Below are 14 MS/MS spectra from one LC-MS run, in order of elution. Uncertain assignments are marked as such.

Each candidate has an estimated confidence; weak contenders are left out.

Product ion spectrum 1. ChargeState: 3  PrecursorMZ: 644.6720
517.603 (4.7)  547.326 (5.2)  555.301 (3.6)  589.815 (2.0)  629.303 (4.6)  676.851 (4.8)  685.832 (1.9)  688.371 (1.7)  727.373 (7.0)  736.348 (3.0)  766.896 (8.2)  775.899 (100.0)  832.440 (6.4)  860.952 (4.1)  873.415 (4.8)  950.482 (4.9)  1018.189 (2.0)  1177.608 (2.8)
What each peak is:
775.90 y15++
766.90 y15-H2O++
727.37 y14++
832.44 y16++
676.85 y13++
860.95 y17++
555.30 y16+++
589.82 y11++
Rank 1: NPGIPTSSSTSTGFVRPAR
Match probability: 90%
Theoretical neutral mass: 1930.9861 Da | Measured neutral mass: 1930.994 Da | Stretches of unproven order: N1-P2, S9-R19

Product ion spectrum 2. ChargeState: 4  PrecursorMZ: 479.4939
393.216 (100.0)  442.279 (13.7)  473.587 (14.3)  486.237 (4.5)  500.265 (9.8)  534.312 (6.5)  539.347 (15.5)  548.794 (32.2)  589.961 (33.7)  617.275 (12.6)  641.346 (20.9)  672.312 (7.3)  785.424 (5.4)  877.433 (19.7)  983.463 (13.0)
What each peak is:
393.22 y6++
589.96 y15+++
548.79 y9++
641.35 y11++
473.59 y12+++
500.27 y8++
785.42 y6
Rank 1: FDFSHGKPVDPEDLRR
Match probability: 90%
Theoretical neutral mass: 1913.9384 Da | Measured neutral mass: 1913.946 Da | Stretches of unproven order: D2-S4, G6-K7, V9-D10, P11-R16

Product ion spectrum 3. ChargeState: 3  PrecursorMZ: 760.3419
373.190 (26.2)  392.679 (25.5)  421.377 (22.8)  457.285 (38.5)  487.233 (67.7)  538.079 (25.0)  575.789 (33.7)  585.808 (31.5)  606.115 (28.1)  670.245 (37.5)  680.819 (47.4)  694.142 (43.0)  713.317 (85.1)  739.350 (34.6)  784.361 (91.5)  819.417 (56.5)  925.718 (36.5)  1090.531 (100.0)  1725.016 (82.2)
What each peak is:
1090.53 y10
784.36 b7
713.32 b6
487.23 b4
819.42 y7
373.19 b3
392.68 b7++
Rank 1: RSENPEAM(+15.99)EEDGVDEVSEIK
Match probability: 90%
Theoretical neutral mass: 2277.9907 Da | Measured neutral mass: 2278.004 Da | Stretches of unproven order: R1-E3, P5-E6, M8-E10, D11-V13, D14-K20

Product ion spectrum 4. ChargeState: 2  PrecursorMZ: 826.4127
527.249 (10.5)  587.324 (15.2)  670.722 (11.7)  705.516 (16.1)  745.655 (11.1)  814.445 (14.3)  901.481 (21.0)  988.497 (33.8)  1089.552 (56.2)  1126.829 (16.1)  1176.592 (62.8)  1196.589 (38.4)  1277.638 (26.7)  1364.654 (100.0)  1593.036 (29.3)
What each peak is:
1364.65 y14
1176.59 y12
1089.55 y11
988.50 y10
1277.64 y13
901.48 y9
587.32 y5
814.45 y8
Rank 1: TSVSTSTSSGGLDSLPR
Match probability: 99%
Theoretical neutral mass: 1650.8061 Da | Measured neutral mass: 1650.811 Da | Stretches of unproven order: T1-V3, G10-L12, D13-R17

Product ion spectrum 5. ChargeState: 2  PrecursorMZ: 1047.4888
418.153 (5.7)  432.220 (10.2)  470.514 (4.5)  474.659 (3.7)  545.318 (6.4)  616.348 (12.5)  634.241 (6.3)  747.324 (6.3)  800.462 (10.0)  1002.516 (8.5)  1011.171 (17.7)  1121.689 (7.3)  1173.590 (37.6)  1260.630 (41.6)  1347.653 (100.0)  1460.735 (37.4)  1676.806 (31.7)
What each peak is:
1347.65 y13
1260.63 y12
1173.59 y11
1460.74 y14
1676.81 y16
616.35 y5
432.22 y3
800.46 y7
1002.52 y9
634.24 b6
747.32 b7
418.15 b4
Rank 1: SDSQSELSSGNSDALAIEQR
Match probability: 90%
Theoretical neutral mass: 2092.9509 Da | Measured neutral mass: 2092.963 Da | Stretches of unproven order: S1-Q4, S5-E6, G10-N11, S12-D13, A14-L15, A16-I17, E18-R20

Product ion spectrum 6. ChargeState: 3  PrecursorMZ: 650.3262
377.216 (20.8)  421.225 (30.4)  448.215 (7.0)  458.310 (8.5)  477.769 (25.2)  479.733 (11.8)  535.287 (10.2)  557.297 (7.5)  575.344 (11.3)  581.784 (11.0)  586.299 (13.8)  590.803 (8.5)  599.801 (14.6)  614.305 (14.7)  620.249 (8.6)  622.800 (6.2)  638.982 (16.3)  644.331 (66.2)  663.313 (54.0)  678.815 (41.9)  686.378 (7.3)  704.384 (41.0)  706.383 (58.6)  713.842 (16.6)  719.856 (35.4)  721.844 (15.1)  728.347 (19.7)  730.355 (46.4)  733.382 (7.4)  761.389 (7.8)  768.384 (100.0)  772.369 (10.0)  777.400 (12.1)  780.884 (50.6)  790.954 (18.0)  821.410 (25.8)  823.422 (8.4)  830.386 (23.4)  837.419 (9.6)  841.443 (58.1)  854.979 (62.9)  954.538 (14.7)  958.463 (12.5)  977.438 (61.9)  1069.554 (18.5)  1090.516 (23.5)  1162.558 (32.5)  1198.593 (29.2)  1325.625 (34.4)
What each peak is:
644.33 p-H2O+++
977.44 b8-H2O
841.44 y7
780.88 y13++
730.36 y12++
678.82 b11-H2O++
704.38 y6
421.23 y7++
1198.59 y10
477.77 y8++
1090.52 b9-H2O
728.35 b12-H2O++
1069.55 y9
721.84 y12-NH3++
614.31 b10-H2O++
954.54 y8
599.80 y10++
586.30 b5-H2O
575.34 y5
535.29 y9++
772.37 y13-NH3++
837.42 b14++
590.80 y10-H2O++
823.42 y7-H2O
686.38 y6-H2O
Rank 1: QFLTNFEDIHEVVTEK
Match probability: 90%
Theoretical neutral mass: 1947.9578 Da | Measured neutral mass: 1947.957 Da | Stretches of unproven order: Q1-L3, N5-F6, V12-T14, E15-K16

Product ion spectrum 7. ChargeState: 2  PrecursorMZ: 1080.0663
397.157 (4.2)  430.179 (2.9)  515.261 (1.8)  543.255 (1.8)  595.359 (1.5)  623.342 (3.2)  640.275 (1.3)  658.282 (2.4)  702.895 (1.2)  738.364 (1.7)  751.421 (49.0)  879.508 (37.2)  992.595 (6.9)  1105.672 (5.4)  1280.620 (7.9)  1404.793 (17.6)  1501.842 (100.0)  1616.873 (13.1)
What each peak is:
1501.84 y14
751.42 y14++
879.51 y8
1404.79 y13
1616.87 y15
1280.62 b12
992.60 y9
1105.67 y10
623.34 int. PPSDIL
430.18 b4
658.28 b6
515.26 a5
543.26 b5
640.28 b6-H2O
702.90 y13++
Rank 1: GGEWLDPPSDILPPNSLPVR
Match probability: 90%
Theoretical neutral mass: 2158.1059 Da | Measured neutral mass: 2158.118 Da | Stretches of unproven order: G1-W4, P8-D10, P13-R20

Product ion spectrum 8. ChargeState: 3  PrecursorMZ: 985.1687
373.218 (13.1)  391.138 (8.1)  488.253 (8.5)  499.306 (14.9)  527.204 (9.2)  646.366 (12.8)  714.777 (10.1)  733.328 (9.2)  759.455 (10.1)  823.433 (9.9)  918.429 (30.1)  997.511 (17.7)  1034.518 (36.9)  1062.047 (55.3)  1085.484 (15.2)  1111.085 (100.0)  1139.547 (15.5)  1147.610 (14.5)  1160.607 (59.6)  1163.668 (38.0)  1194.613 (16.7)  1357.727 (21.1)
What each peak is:
1111.09 y19++
1160.61 y20++
1163.67 y9
499.31 y4
646.37 y5
759.46 y6
733.33 b8
Rank 1: ATSSDTAVVETAQSDDVIFKEIFPVQR
Match probability: 60%
Measured neutral mass: 2952.484 Da

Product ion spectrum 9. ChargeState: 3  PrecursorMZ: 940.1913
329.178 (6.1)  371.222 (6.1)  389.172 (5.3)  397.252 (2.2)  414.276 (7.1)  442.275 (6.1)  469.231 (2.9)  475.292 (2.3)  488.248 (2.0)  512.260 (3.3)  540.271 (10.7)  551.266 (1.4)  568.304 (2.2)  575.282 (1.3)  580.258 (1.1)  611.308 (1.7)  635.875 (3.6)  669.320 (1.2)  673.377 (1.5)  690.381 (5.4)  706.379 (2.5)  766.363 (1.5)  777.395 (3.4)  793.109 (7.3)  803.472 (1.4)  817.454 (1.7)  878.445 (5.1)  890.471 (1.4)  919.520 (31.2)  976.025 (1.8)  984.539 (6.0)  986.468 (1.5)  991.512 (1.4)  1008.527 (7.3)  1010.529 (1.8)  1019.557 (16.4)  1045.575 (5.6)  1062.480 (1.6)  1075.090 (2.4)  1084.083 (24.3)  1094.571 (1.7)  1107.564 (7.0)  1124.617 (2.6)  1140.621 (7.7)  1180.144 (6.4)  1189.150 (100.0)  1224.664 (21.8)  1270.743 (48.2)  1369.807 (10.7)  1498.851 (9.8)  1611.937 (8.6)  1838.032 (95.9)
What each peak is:
1189.15 y21++
1838.03 y16
1270.74 y11
919.52 y16++
1084.08 y19++
1224.66 y22++
1019.56 y18++
1369.81 y12
540.27 int. PIEAE
1498.85 y13
1611.94 y14
1140.62 y20++
1180.14 y21-H2O++
690.38 y6
635.88 y11++
469.23 int. EPEL
1075.09 y19-H2O++
475.29 y4
568.30 int. PELEV
803.47 y7
Rank 1: SGLLAPIEAEPELEVPKELISQSQLK
Match probability: 99%
Theoretical neutral mass: 2817.5375 Da | Measured neutral mass: 2817.552 Da | Stretches of unproven order: S1-L4, A9-E10, P11-E12, P16-L19, S21-Q22, S23-K26

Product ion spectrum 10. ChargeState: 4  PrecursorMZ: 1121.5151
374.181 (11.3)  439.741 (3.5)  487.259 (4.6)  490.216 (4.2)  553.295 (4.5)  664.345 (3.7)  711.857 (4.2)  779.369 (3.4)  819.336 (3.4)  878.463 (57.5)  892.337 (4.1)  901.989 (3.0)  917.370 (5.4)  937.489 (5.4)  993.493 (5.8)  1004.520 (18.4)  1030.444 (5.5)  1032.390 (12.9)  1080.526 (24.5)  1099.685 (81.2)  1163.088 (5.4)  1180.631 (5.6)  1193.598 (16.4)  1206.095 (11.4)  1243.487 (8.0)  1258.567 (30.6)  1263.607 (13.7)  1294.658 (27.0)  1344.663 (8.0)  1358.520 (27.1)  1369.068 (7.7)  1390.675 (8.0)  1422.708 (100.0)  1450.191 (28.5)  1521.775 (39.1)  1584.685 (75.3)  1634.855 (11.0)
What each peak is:
1422.71 y13
1584.69 b14
878.46 y7
1521.78 y14
1258.57 b11
1450.19 y26++
1294.66 y11
1080.53 y9
1004.52 y18++
1193.60 y10
1634.86 y15
993.49 y8
1030.44 b9
487.26 int. PFEL
553.30 y4
711.86 y13++
439.74 y7++
Rank 1: LIDTDGDYHIDPNDPNYDSGEEPFELVGATLSDPLDDYKK
Match probability: 90%
Theoretical neutral mass: 4482.0187 Da | Measured neutral mass: 4482.031 Da | Stretches of unproven order: L1-H9, I10-D11, P12-D14, P15-E22, P23-E25, G28-A29, P34-D36, D37-K40

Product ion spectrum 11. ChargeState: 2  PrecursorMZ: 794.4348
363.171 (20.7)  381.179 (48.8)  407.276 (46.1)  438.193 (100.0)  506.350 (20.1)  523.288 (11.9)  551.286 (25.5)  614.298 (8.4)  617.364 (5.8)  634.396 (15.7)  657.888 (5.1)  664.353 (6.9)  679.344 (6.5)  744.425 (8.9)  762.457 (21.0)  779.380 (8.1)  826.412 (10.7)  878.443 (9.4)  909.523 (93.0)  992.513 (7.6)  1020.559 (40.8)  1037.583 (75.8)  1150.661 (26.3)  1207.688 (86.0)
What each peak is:
909.52 y7
1207.69 y10
1037.58 y8
381.18 b4
1020.56 y8-NH3
1150.66 y9
551.29 b6
762.46 y6
363.17 b4-H2O
634.40 y5
523.29 a6
826.41 b8
679.34 b7
617.36 y5-NH3
Rank 1: (-17.03)-QPTAGLQFQQVFLK
Match probability: 90%
Theoretical neutral mass: 1586.8457 Da | Measured neutral mass: 1586.855 Da | Stretches of unproven order: Q1-A4, Q10-K14

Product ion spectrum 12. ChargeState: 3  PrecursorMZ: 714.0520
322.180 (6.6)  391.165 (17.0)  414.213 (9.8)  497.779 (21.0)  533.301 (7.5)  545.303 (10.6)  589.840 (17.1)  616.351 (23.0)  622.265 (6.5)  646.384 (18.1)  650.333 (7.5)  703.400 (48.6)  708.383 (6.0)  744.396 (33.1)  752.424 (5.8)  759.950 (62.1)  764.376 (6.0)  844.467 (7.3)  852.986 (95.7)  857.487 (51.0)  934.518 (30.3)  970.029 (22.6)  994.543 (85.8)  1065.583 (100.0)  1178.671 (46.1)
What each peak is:
1065.58 y10
852.99 y15++
994.54 y9
759.95 y14++
857.49 y8
703.40 y13++
1178.67 y11
744.40 y7
934.52 y16++
616.35 y6
970.03 y17++
497.78 y9++
646.38 y12++
589.84 y11++
545.30 y5
414.21 int. WLN
533.30 y10++
844.47 y15-NH3++
622.27 b5
708.38 p-NH3+++
Rank 1: SNAYWLNLLAHLQASSVPR
Match probability: 99%
Theoretical neutral mass: 2139.1225 Da | Measured neutral mass: 2139.134 Da | Stretches of unproven order: S1-N2, S15-R19

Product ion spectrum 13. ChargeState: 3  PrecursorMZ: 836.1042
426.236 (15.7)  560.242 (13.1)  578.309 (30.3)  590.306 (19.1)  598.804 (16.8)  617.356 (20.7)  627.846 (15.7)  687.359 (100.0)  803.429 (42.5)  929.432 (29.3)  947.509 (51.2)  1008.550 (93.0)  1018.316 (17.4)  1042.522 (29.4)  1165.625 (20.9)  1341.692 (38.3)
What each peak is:
687.36 y7
947.51 y9
1042.52 b10
929.43 b9
1165.63 y11
590.31 y6
426.24 b5
Rank 1: SPGALYPNEIIADFAFLPFGGGPR
Match probability: 90%
Theoretical neutral mass: 2505.2692 Da | Measured neutral mass: 2505.291 Da | Stretches of unproven order: S1-L5, Y6-E9, I11-D13, F14-A15, F16-L17, F19-R24

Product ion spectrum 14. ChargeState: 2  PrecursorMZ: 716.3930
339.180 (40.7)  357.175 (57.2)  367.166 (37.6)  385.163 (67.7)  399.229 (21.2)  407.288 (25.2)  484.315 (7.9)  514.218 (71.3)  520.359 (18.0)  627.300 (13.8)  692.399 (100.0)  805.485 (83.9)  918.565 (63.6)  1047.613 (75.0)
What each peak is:
692.40 y6
805.49 y7
1047.61 y9
514.22 b5
918.57 y8
367.17 b4-H2O
627.30 b6
Rank 1: (-17.03)-QSSVELLGDLLFK
Match probability: 90%
Theoretical neutral mass: 1430.7657 Da | Measured neutral mass: 1430.771 Da | Stretches of unproven order: Q1-V4, G8-K13

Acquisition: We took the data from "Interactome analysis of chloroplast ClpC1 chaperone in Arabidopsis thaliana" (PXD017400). This sample is of Arabidopsis thaliana origin. Recorded for this sample: material: rosette leaf, StrepTactin affinity eluate. Digestion of the proteins employed trypsin. The data come from Q Exactive.